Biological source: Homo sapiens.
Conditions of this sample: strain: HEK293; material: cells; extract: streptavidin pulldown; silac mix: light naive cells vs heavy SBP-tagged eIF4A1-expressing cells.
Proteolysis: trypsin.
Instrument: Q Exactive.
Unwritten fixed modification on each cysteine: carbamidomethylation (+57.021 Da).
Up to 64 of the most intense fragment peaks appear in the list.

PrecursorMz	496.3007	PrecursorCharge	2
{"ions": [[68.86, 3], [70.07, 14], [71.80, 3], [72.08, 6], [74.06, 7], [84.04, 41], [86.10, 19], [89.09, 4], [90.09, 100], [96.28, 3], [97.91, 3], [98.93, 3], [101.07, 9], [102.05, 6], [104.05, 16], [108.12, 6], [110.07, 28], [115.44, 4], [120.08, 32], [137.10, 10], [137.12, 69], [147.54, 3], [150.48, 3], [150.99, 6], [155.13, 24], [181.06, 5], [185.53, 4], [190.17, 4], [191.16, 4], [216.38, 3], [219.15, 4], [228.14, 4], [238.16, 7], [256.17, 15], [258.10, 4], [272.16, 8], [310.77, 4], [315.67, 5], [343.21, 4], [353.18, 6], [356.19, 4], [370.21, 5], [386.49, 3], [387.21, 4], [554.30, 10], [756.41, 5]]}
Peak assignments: 137.12 y(1)-H2O, 84.04 Q-NH3 immonium, 155.13 y(1), 86.10 L/I immonium, 104.05 M immonium, 256.17 y(2), 101.07 Q immonium, 74.06 T immonium, 238.16 y(2)-H2O, 72.08 V immonium, 756.41 y(6), 387.21 y(3)
Best match: K[Label:13C(6)15N(2)]VQQLMTK[Label:13C(6)15N(2)] (confidence 60%)
Neutral mass: 990.587 Da